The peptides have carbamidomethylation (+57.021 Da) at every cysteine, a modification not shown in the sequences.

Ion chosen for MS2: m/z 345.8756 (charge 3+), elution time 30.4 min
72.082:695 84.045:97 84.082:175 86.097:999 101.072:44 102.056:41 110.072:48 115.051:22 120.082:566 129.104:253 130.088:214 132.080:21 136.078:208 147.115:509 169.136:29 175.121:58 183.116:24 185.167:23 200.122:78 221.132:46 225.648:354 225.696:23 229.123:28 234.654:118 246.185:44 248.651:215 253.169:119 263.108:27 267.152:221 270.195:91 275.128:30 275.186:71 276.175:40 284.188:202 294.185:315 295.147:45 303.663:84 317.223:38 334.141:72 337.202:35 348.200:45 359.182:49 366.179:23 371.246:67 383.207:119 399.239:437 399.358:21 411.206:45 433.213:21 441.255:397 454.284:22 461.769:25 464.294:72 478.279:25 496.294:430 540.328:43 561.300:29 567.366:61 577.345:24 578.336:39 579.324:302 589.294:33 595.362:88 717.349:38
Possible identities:
* NGKVPFFVK (likely)
Measured neutral mass: 1034.605 Da
Annotated peaks: 72.082 -> imm. V, 84.082 -> imm. K-NH3, 120.082 -> imm. F, 129.104 -> y(1)-H2O, 130.088 -> y(1)-NH3, 147.115 -> y(1), 200.122 -> b(4)(2+), 246.185 -> y(2), 248.651 -> b(5)(2+), 371.246 -> a(4), 399.239 -> b(4), 478.279 -> b(5)-H2O, 496.294 -> b(5), 540.328 -> y(4)

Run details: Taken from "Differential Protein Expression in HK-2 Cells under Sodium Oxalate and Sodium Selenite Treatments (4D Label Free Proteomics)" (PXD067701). Sample organism: Homo sapiens. Conditions of this sample: strain: HK-2; material: cells; treatment: sodium oxalate. The protease used was trypsin. The fragmentation method was HCD, and the measurements were made on Q Exactive.